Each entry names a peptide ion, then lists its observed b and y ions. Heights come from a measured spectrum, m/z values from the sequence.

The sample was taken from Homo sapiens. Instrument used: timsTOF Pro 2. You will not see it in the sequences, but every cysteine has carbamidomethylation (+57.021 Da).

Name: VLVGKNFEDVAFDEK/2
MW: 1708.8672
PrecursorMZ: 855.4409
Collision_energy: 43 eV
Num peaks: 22
213.160 63 b2
276.155 90 y2
369.250 22 b4
391.182 68 y3
497.345 16 b5
538.251 19 y4
609.288 100 y5
611.388 27 b6
708.356 67 y6
758.456 16 b7
823.383 52 y7
887.499 35 b8
952.426 53 y8
1002.525 58 b9
1099.494 18 y9
1101.594 52 b10
1172.631 31 b11
1213.537 42 y10
1319.699 42 b12
1398.654 32 y12
1434.726 31 b13
1497.722 65 y13

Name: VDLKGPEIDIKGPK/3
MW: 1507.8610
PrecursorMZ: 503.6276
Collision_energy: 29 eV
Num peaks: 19
271.687 57 y5(2+)
301.187 67 y3
305.682 69 b6(2+)
429.282 39 y4
498.790 22 y9(2+)
513.303 77 b5
527.301 53 y10(2+)
542.366 50 y5
591.348 66 y11(2+)
647.890 91 y12(2+)
657.393 53 y6
705.404 91 y13(2+)
739.398 8 b7
770.477 76 y7
852.483 36 b8
899.520 100 y8
967.509 51 b9
996.572 9 y9
1053.594 78 y10

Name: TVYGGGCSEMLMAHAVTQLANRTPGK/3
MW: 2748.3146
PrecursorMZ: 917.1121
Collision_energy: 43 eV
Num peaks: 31
201.123 31 b2
364.187 32 b3
421.208 50 b4
478.230 34 b5
535.251 49 b6
543.307 59 y10(2+)
628.359 52 y12(2+)
672.379 100 y6
695.282 21 b7
732.408 49 y14(2+)
743.416 36 y7
783.331 28 b15(2+)
797.928 43 y15(2+)
854.470 35 y16(2+)
856.500 22 y8
911.356 24 b9
919.990 43 y17(2+)
984.511 38 y18(2+)
984.559 5 y9
1028.027 37 y19(2+)
1085.606 5 y10
1108.043 49 y20(2+)
1136.553 40 y21(2+)
1165.064 51 y22(2+)
1184.675 35 y11
1193.575 90 y23(2+)
1275.107 39 y24(2+)
1286.521 34 b12
1324.641 58 y25(2+)
1463.808 36 y14
1664.723 21 b16

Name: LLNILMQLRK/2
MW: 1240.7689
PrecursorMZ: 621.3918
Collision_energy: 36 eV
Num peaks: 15
227.175 43 b2
303.214 28 y2
341.218 68 b3
416.298 40 y3
454.302 44 b4
544.357 5 y4
567.386 20 b5
675.397 60 y5
698.427 21 b6
788.481 100 y6
826.486 25 b7
901.565 26 y7
1015.608 50 y8
1095.671 5 b9
1128.692 27 y9

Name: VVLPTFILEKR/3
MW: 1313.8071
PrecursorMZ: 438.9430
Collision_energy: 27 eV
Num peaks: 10
303.214 59 y2
432.257 54 y3
453.774 84 y7(2+)
502.300 100 y8(2+)
545.341 84 y4
558.842 79 y9(2+)
658.425 82 y5
805.493 27 y6
906.541 62 y7
1003.594 21 y8

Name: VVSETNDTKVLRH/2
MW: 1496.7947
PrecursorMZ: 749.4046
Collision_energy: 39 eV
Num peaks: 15
415.219 70 b4
425.262 79 y3
524.330 23 y4
652.425 52 y5
745.336 39 b7
753.473 88 y6
846.384 100 b8
868.500 55 y7
974.479 71 b9
982.543 54 y8
1073.547 30 b10
1083.591 54 y9
1186.631 46 b11
1299.665 56 y11
1342.733 24 b12

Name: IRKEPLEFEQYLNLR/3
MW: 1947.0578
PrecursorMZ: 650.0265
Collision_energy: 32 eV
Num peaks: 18
398.287 32 b3
402.246 43 y3
433.758 100 b7(2+)
507.293 73 b8(2+)
515.330 44 y4
571.814 53 b9(2+)
635.843 47 b10(2+)
678.393 74 y5
711.375 34 y11(2+)
717.375 51 b11(2+)
806.452 58 y6
866.509 31 b7
935.495 31 y7
1013.578 41 b8
1082.563 55 y8
1142.620 7 b9
1211.605 16 y9
1270.679 34 b10